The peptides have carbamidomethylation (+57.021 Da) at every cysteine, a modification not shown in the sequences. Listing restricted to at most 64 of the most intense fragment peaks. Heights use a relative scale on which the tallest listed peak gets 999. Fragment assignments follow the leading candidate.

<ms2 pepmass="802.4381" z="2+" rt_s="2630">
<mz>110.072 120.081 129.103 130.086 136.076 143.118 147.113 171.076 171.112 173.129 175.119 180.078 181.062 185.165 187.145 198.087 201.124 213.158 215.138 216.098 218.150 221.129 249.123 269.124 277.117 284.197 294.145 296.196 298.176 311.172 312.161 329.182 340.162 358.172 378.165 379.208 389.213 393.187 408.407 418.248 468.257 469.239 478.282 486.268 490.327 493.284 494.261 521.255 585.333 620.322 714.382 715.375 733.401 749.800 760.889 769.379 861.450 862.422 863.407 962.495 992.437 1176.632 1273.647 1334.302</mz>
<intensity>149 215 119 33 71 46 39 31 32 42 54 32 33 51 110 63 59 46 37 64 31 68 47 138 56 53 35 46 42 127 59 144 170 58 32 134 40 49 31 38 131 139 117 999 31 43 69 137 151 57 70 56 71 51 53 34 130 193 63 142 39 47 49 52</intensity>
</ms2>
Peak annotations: 147.11: y1 | 218.15: y2 | 389.21: y4 | 486.27: y5 | 585.33: y6 | 714.38: y7 | 861.45: y8 | 962.50: y9 | 1176.63: y11 | 216.10: b2 | 329.18: b3 | 129.10: y1-H2O | 130.09: y1-NH3 | 201.12: y2-NH3 | 469.24: y5-NH3 | 198.09: b2-H2O | 311.17: b3-H2O | 185.17: internal IV-CO | 187.15: internal TI-CO | 213.16: internal IV | 215.14: internal TI | 221.13: internal TF-CO | 249.12: internal TF | 269.12: internal PGN | 277.12: internal FE | 340.16: internal PGNA | 378.17: internal TFE | 120.08: imm(F)
Best hit: QSIVTITFEVPGNAK
Reliability: almost certain, 99%
Modified residues: none
Formula: C72H118N18O23
Monoisotopic mass: 1602.8617 Da
Observed mass: 1602.862 Da
Stretches of unproven order: Q1-S2, T5-I6, G12-N13

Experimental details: The sample under study is from Homo sapiens. The fragmentation method was HCD.